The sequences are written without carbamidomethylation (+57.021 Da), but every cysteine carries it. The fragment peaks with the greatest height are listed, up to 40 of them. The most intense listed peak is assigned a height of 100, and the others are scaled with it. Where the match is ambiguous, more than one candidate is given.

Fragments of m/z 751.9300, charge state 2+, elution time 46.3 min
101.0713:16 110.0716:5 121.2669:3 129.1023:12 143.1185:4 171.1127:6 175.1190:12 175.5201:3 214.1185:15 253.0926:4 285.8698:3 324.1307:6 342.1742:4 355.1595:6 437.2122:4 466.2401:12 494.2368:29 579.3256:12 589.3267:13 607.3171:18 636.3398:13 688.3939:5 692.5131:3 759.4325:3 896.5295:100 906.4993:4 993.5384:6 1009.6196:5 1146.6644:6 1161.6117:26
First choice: AVADHIPQLVQGVR
Posterior probability: 90%
Runners-up: n/a
Calculated mass: 1501.8365 Da; Cleavages seen: 5 of 13; Source protein: Talin-2 (TLN2, Q9Y4G6); Residues: 960-973; Precursor neutral mass: 1501.845 Da
Assigned peaks: 896.53 [y8] | 494.24 [b5] | 607.32 [b6] | 101.07 [immonium Q] | 466.24 [a5] | 579.33 [a6] | 175.12 [y1] | 1146.66 [y10] | 171.11 [b2] | 324.13 [int(ADH)] | 110.07 [immonium H] | 1009.62 [y9] | 253.09 [int(DH)] | 437.21 [int(ADHI)] | 143.12 [a2]

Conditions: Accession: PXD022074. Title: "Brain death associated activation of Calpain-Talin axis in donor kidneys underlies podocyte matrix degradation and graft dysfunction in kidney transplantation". This one is from Homo sapiens. Enzymatic digestion was performed using trypsin. The experiment used Q Exactive HF as its mass spectrometer.